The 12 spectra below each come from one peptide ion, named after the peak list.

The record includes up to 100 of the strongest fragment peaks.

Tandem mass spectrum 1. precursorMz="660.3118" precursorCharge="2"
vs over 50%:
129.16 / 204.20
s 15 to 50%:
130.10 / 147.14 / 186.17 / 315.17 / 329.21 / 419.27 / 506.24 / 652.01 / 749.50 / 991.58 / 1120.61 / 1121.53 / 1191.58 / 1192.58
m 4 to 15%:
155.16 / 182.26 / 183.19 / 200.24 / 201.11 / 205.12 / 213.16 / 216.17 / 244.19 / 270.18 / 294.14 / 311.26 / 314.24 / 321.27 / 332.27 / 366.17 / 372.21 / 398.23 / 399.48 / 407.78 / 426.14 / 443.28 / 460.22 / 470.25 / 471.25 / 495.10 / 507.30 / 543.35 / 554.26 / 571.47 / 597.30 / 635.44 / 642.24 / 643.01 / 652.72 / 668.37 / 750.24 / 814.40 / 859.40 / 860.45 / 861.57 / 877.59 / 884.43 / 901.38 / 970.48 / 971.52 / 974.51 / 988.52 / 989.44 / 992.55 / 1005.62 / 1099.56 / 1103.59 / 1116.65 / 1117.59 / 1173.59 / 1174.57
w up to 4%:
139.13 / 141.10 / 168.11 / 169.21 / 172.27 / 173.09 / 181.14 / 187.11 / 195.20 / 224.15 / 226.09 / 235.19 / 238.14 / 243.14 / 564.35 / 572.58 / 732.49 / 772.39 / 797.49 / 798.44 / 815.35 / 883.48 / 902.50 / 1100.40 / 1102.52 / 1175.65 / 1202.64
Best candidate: KAENQNESSQGK
ID confidence: near certain
Protein match: Serine/threonine-protein kinase tousled-like 1 (TLK1, Q9UKI8)
Fragment assignments: 129.16 is y1-H2O, 204.20 is y2, 1191.58 is y11, 506.24 is y5, 749.50 is y7, 147.14 is y1, 1120.61 is y10, 1192.58 is y11 isotope, 315.17 is y3-NH3, 419.27 is y4, 991.58 is y9, 186.17 is y2-H2O, 1121.53 is y10 isotope, 329.21 is b3, 311.26 is b3-H2O, 200.24 is b2, 1174.57 is y11-NH3, 992.55 is y9 isotope, 877.59 is y8, 988.52 is b9, 314.24 is y3-H2O, 635.44 is y6, 332.27 is y3, 426.14 is b4-NH3, 443.28 is b4, 1103.59 is y10-NH3, 507.30 is y5 isotope, 860.45 is y8-NH3, 971.52 is b9-NH3, 814.40 is b7, 543.35 is a5, 571.47 is b5, 901.38 is b8, 1099.56 is b10-NH3, 1116.65 is b10, 974.51 is y9-NH3, 861.57 is y8-NH3 isotope, 183.19 is b2-NH3, 668.37 is b6-NH3, 970.48 is b9-H2O, 859.40 is y8-H2O, 884.43 is b8-NH3, 182.26 is b2-H2O, 554.26 is b5-NH3, 989.44 is b9 isotope, 902.50 is b8 isotope, 797.49 is b7-NH3, 815.35 is b7 isotope, 1102.52 is y10-H2O, 883.48 is b8-H2O, 1175.65 is y11-NH3 isotope, 1100.40 is b10-NH3 isotope, 732.49 is y7-NH3, 172.27 is a2

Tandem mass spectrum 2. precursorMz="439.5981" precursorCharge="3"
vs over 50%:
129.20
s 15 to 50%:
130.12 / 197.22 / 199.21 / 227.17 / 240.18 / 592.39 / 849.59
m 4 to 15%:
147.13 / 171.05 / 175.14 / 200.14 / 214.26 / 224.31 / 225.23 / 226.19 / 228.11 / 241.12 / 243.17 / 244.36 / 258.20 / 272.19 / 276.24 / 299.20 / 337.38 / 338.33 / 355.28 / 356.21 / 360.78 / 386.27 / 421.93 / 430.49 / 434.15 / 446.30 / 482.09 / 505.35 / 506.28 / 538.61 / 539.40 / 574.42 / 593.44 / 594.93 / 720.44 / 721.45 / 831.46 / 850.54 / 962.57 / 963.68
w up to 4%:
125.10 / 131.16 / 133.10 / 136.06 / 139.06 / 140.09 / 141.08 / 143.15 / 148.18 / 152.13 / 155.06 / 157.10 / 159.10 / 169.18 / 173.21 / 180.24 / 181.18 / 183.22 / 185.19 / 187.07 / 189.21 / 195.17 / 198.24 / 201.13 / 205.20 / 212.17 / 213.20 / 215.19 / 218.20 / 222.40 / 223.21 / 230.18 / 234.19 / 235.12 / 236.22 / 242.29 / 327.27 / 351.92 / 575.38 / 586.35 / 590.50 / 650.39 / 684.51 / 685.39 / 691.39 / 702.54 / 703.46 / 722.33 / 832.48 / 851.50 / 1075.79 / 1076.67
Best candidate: KLLIEKSTQEK
ID confidence: near certain
Protein match: Serine/threonine-protein kinase tousled-like 1 (TLK1, Q9UKI8)
Fragment assignments: 129.20 is y1-H2O, 592.39 is y5, 849.59 is y7, 147.13 is y1, 225.23 is b2-NH3, 720.44 is y6, 258.20 is y2-H2O, 538.61 is y9^2+, 594.93 is y10^2+, 482.09 is y8^2+, 338.33 is b3-NH3, 850.54 is y7 isotope, 593.44 is y5 isotope, 276.24 is y2, 505.35 is y4, 962.57 is y8, 360.78 is y6^2+, 386.27 is y3-H2O, 721.45 is y6 isotope, 337.38 is b3-H2O, 963.68 is y8 isotope, 355.28 is b3, 214.26 is a2

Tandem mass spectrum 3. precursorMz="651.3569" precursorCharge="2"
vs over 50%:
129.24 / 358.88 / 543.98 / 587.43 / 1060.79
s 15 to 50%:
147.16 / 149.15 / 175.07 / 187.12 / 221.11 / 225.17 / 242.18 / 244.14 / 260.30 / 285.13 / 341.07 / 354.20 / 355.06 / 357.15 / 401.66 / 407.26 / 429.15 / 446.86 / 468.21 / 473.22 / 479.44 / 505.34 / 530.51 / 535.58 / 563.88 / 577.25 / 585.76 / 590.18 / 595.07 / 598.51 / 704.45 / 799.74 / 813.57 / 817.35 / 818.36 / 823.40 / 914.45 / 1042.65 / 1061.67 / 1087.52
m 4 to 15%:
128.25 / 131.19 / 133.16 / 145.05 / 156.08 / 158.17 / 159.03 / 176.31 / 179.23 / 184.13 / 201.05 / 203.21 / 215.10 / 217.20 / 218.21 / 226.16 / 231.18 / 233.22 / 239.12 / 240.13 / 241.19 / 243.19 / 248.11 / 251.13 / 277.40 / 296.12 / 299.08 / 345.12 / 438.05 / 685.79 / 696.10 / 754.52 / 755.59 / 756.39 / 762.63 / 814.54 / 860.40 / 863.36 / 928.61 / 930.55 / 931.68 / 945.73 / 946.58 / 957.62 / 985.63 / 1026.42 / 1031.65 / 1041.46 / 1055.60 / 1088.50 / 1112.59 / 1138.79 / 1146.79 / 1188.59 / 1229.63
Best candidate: IQDKLNSNELK
ID confidence: near certain
Protein match: Calcineurin-binding protein cabin-1 (CABIN1, Q9Y6J0)
Fragment assignments: 1060.79 is y9, 129.24 is y1-H2O, 595.07 is y10^2+, 147.16 is y1, 468.21 is b4-NH3, 1061.67 is y9 isotope, 598.51 is b5, 357.15 is b3, 242.18 is b2, 704.45 is y6, 225.17 is b2-NH3, 260.30 is y2, 1042.65 is b9, 590.18 is y5, 817.35 is y7, 945.73 is y8, 928.61 is y8-NH3, 1188.59 is y10, 946.58 is y8 isotope

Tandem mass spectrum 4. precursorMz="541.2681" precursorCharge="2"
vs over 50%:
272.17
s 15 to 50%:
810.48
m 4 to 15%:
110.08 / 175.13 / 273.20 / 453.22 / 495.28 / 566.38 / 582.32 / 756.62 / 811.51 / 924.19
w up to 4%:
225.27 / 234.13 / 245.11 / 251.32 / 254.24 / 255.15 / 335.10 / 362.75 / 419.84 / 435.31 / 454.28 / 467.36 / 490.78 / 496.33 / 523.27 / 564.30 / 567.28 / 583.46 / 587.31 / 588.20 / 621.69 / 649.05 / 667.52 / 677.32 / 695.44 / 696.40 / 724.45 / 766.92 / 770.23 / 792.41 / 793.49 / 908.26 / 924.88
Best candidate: DELHSLDPR
ID confidence: near certain
Protein match: Serine/threonine-protein kinase tousled-like 1 (TLK1, Q9UKI8)
Fragment assignments: 272.17 is y2, 810.48 is b7, 811.51 is b7 isotope, 495.28 is b4, 110.08 is immonium H, 175.13 is y1, 582.32 is b5, 792.41 is b7-H2O, 255.15 is y2-NH3, 467.36 is a4, 677.32 is b6-H2O, 587.31 is y5, 496.33 is b4 isotope, 245.11 is b2, 254.24 is y2-H2O, 362.75 is y6^2+, 793.49 is b7-H2O isotope, 583.46 is b5 isotope, 564.30 is b5-H2O

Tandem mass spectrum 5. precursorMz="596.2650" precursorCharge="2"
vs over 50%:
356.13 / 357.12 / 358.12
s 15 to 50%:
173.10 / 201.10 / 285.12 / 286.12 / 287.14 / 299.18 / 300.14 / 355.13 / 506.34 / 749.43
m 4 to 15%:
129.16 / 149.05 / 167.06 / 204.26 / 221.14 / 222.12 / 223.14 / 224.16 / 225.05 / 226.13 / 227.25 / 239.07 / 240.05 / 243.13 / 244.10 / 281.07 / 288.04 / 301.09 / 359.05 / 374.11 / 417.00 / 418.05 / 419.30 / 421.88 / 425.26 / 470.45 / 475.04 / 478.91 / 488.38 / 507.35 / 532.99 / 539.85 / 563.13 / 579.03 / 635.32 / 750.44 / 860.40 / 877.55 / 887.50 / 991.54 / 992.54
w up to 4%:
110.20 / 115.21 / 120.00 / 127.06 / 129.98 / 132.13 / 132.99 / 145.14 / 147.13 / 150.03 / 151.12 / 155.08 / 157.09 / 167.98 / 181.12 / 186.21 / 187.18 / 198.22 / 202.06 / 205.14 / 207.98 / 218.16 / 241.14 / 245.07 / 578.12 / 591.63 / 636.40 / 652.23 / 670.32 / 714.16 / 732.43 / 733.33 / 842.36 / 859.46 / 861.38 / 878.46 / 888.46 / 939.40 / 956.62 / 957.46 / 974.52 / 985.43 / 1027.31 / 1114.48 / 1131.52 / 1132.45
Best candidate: AENQNESSQGK
ID confidence: near certain
Protein match: Serine/threonine-protein kinase tousled-like 1 (TLK1, Q9UKI8)
Fragment assignments: 749.43 is y7, 173.10 is a2, 506.34 is y5, 287.14 is a3, 201.10 is b2, 635.32 is y6, 750.44 is y7 isotope, 204.26 is y2, 419.30 is y4, 991.54 is y9, 507.35 is y5 isotope, 877.55 is y8, 992.54 is y9 isotope, 425.26 is b4-H2O, 488.38 is y5-H2O, 129.16 is y1-H2O, 732.43 is y7-NH3, 974.52 is y9-NH3, 878.46 is y8 isotope, 147.13 is y1, 186.21 is y2-H2O, 859.46 is y8-H2O, 733.33 is y7-NH3 isotope, 636.40 is y6 isotope

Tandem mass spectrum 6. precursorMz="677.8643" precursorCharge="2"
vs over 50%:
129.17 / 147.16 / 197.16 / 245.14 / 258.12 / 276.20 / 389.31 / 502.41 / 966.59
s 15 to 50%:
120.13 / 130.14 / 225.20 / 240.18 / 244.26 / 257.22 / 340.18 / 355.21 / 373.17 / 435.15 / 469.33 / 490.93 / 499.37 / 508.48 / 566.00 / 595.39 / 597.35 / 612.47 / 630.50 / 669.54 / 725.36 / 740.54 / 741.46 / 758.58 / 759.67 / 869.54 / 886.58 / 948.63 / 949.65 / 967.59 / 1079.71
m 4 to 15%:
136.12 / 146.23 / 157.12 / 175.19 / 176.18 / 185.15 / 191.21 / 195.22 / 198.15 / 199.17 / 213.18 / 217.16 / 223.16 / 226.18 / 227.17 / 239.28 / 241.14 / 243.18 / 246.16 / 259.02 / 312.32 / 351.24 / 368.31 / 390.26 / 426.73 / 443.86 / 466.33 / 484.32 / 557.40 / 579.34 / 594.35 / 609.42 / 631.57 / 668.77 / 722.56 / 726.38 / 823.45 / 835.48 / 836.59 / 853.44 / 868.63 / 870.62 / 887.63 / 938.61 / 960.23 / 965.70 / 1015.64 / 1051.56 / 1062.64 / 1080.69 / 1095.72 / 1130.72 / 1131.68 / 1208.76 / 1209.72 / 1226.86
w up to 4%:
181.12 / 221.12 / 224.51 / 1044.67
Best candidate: [Gln->pyro-Glu]-QIDEQQKLLEK
ID confidence: near certain
Protein match: Serine/threonine-protein kinase tousled-like 1 (TLK1, Q9UKI8)
Fragment assignments: 147.16 is y1, 129.17 is y1-H2O, 966.59 is b8, 276.20 is y2, 389.31 is y3, 197.16 is a2, 502.41 is y4, 630.50 is y5, 340.18 is b3, 469.33 is b4, 725.36 is b6, 566.00 is y9^2+, 758.58 is y6, 597.35 is b5, 967.59 is b8 isotope, 1079.71 is b9, 225.20 is b2, 948.63 is b8-H2O, 869.54 is y7-NH3, 508.48 is y8^2+, 886.58 is y7, 759.67 is y6 isotope, 612.47 is y5-H2O, 949.65 is b8-H2O isotope, 740.54 is y6-H2O, 631.57 is y5 isotope, 1080.69 is b9 isotope, 443.86 is y7^2+, 726.38 is b6 isotope, 870.62 is y7-NH3 isotope, 390.26 is y3 isotope, 853.44 is b7, 1015.64 is y8, 1130.72 is y9, 579.34 is b5-H2O, 1208.76 is b10, 887.63 is y7 isotope, 868.63 is y7-H2O, 938.61 is a8, 835.48 is b7-H2O, 1226.86 is y10-NH3, 312.32 is a3, 1209.72 is b10 isotope, 1051.56 is a9, 1062.64 is b9-NH3, 1131.68 is y9 isotope

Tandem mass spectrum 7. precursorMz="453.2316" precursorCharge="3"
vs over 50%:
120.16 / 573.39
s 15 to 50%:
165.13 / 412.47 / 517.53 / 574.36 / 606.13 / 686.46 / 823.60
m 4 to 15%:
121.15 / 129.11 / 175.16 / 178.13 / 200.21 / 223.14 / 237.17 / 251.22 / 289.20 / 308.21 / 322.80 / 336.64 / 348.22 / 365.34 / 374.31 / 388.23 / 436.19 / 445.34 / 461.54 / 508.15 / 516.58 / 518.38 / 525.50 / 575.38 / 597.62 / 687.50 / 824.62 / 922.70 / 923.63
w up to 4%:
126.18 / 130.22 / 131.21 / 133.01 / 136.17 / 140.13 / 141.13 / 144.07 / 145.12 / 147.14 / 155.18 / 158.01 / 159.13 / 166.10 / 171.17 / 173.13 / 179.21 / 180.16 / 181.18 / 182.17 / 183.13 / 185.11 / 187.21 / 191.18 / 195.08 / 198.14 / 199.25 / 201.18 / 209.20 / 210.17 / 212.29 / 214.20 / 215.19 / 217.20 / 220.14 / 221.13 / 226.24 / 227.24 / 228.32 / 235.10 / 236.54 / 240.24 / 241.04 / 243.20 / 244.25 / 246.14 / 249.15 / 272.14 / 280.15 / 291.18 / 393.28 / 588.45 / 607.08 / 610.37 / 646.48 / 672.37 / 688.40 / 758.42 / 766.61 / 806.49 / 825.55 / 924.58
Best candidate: FC[Carbamidomethyl]QVHLGAAAQR
ID confidence: near certain
Protein match: Calcineurin-binding protein cabin-1 (CABIN1, Q9Y6J0)
Fragment assignments: 120.16 is immonium F, 573.39 is y6, 686.46 is y7, 606.13 is y11^2+, 412.47 is y8^2+, 517.53 is y10-NH3^2+, 823.60 is y8, 574.36 is y6 isotope, 687.50 is y7 isotope, 175.16 is y1, 445.34 is y4, 922.70 is y9, 824.62 is y8 isotope, 374.31 is y3, 436.19 is b3, 923.63 is y9 isotope, 308.21 is b2, 672.37 is b5, 280.15 is a2, 393.28 is b6^2+

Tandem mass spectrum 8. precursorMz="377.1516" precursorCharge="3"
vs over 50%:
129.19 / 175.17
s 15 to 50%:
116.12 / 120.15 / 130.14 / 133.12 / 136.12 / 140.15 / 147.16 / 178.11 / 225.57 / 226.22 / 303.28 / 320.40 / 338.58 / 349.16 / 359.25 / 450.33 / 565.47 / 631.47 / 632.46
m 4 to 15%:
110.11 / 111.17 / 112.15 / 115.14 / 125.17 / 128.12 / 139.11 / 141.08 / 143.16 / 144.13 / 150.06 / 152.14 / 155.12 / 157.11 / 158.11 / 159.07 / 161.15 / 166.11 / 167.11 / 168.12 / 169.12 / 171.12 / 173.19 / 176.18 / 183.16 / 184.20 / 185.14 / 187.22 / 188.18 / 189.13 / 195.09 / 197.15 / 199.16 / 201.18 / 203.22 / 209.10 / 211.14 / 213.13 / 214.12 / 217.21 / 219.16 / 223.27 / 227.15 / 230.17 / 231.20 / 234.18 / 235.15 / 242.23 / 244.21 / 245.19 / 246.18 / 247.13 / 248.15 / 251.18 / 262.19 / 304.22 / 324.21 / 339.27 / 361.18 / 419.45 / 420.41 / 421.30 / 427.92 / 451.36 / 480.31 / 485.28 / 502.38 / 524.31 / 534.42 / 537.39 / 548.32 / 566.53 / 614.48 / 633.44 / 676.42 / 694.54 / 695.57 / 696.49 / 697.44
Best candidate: DC[Carbamidomethyl]C[Carbamidomethyl]EDFKR
ID confidence: near certain
Protein match: Zinc finger MYM-type protein 3 (ZMYM3, Q14202)
Fragment assignments: 175.17 is y1, 303.28 is y2, 120.15 is immonium F, 450.33 is y3, 427.92 is y6^2+, 451.36 is y3 isotope

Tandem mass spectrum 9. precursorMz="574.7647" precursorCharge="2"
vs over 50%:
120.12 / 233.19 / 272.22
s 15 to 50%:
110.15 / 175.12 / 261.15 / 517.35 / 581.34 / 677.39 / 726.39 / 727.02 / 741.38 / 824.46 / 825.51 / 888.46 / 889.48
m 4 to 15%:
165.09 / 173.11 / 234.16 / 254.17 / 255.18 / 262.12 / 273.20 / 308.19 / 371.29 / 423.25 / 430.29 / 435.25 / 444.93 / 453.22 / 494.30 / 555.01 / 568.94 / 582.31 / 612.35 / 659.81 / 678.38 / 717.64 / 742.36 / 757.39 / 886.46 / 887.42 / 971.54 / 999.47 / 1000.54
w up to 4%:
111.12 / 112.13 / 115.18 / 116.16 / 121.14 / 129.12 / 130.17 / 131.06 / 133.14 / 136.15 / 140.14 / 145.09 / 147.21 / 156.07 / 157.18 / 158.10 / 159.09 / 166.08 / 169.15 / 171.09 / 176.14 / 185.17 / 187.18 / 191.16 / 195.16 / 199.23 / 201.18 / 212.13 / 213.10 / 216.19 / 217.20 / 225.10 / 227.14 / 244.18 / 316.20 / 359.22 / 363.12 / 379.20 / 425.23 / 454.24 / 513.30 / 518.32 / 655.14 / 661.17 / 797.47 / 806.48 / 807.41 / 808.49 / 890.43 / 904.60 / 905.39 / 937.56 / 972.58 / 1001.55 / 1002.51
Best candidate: FIFC[Carbamidomethyl]SATM[Oxidation]R
ID confidence: near certain
Protein match: Protein SCAI (SCAI, Q8N9R8)
Fragment assignments: 233.19 is a2, 888.46 is y7, 581.34 is y5, 261.15 is b2, 741.38 is y6, 889.48 is y7 isotope, 175.12 is y1, 726.39 is b6, 582.31 is y5 isotope, 444.93 is y7^2+, 494.30 is y4, 423.25 is y3, 742.36 is y6 isotope, 157.18 is y1-H2O

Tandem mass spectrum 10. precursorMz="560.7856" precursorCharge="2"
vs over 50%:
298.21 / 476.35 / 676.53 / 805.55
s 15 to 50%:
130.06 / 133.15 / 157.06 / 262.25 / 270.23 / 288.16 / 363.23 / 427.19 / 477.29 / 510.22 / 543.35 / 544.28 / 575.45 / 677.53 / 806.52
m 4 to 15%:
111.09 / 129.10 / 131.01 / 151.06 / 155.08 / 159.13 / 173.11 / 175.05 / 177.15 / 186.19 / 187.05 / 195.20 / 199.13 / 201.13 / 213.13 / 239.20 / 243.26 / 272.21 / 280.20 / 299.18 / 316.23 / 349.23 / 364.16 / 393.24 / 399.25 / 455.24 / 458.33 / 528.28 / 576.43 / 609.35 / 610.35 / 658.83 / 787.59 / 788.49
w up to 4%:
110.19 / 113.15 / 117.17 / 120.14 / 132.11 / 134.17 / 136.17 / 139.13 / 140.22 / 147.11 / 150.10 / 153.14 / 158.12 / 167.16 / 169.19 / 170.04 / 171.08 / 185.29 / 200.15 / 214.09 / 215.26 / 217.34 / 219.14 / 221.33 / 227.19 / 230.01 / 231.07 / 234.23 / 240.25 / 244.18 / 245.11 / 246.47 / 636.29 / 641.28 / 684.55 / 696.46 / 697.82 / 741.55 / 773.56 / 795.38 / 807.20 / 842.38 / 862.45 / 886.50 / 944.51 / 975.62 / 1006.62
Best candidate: EWETVLTSR
ID confidence: near certain
Protein match: Protein HIRA (HIRA, P54198)
Fragment assignments: 476.35 is y4, 805.55 is y7, 676.53 is y6, 298.21 is b2-H2O, 363.23 is y3, 575.45 is y5, 806.52 is y7 isotope, 288.16 is a2, 477.29 is y4 isotope, 677.53 is y6 isotope, 262.25 is y2, 427.19 is b3-H2O, 528.28 is b4-H2O, 787.59 is y7-H2O, 576.43 is y5 isotope, 316.23 is b2, 364.16 is y3 isotope, 458.33 is y4-H2O, 159.13 is immonium W, 245.11 is y2-NH3

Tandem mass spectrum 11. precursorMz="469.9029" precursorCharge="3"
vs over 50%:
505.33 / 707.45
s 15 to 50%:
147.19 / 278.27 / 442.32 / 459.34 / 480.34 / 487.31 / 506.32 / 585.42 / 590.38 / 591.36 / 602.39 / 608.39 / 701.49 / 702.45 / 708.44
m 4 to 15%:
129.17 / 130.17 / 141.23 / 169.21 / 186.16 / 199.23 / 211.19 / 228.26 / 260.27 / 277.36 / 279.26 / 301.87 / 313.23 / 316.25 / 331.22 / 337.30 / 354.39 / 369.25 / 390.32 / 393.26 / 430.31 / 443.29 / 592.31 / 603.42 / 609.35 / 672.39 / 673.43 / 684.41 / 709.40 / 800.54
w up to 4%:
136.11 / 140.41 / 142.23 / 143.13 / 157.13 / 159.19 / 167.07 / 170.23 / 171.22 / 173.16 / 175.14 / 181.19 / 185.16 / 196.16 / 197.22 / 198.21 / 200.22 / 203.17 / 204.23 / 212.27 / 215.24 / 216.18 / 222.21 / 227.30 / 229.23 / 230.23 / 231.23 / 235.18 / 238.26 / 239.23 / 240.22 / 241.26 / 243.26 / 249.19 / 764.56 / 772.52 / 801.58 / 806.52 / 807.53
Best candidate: KFNDPVVQADM[Oxidation]K
ID confidence: near certain
Protein match: Heat shock 70 kDa protein 1-like (HSPA1L, P34931)
Fragment assignments: 505.33 is b4, 707.45 is y6, 701.49 is b6, 608.39 is y5, 591.36 is y5-NH3, 480.34 is y4, 506.32 is b4 isotope, 708.44 is y6 isotope, 602.39 is b5, 487.31 is b4-H2O, 702.45 is b6 isotope, 590.38 is y5-H2O, 147.19 is y1, 585.42 is b5-NH3, 129.17 is y1-H2O, 609.35 is y5 isotope, 592.31 is y5-NH3 isotope, 603.42 is b5 isotope, 301.87 is b5^2+, 684.41 is b6-NH3, 390.32 is b3, 354.39 is y6^2+, 800.54 is b7, 806.52 is y7, 807.53 is y7 isotope, 801.58 is b7 isotope

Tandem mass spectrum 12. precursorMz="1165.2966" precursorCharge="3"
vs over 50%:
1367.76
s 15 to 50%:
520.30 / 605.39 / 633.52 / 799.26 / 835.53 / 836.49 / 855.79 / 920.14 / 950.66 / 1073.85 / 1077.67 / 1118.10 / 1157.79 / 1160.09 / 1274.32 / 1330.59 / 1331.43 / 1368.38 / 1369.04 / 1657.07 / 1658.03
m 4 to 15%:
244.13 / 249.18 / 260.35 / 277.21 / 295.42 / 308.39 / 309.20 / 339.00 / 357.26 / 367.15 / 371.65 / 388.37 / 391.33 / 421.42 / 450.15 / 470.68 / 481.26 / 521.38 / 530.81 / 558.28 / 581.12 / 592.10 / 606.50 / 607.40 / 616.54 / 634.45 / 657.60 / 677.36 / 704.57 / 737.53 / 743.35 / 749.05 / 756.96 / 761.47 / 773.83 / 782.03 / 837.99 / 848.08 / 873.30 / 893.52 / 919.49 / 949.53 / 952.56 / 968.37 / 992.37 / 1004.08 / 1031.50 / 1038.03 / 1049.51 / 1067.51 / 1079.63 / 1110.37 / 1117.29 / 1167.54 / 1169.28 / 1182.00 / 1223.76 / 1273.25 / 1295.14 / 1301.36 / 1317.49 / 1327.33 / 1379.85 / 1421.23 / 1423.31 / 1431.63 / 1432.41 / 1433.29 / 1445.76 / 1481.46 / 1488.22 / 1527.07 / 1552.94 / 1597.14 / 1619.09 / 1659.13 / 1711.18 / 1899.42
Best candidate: YLNEIKPPIIHYDLKPGNILLVDGTAC[Carbamidomethyl]GEIK
ID confidence: near certain
Protein match: Serine/threonine-protein kinase tousled-like 1 (TLK1, Q9UKI8)
Fragment assignments: 520.30 is b4, 950.66 is y9, 633.52 is b5, 835.53 is y8, 1657.07 is y16, 1330.59 is b23^2+, 855.79 is b14^2+, 799.26 is b13^2+, 1182.00 is b10, 1597.14 is b13, 277.21 is b2, 968.37 is b16^2+, 949.53 is y18^2+, 1110.37 is b19^2+, 634.45 is b5 isotope, 391.33 is b3, 1431.63 is y26^2+, 761.47 is b6 or y7-NH3, 521.38 is b4 isotope, 1049.51 is y10, 616.54 is b5-NH3, 1488.22 is y27^2+, 677.36 is y6, 260.35 is y2

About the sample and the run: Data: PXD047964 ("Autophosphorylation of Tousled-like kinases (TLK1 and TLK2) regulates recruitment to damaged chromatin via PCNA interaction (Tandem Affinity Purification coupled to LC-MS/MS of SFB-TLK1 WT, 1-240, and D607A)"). Material from Homo sapiens was analysed. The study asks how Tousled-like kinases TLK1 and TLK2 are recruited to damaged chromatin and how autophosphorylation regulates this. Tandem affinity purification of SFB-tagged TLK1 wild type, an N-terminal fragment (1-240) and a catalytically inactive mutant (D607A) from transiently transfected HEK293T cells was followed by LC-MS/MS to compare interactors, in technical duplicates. Cleaved with trypsin. Instrument for these spectra: Orbitrap Fusion Lumos. The fragment scans are low resolution (about ±0.5 m/z).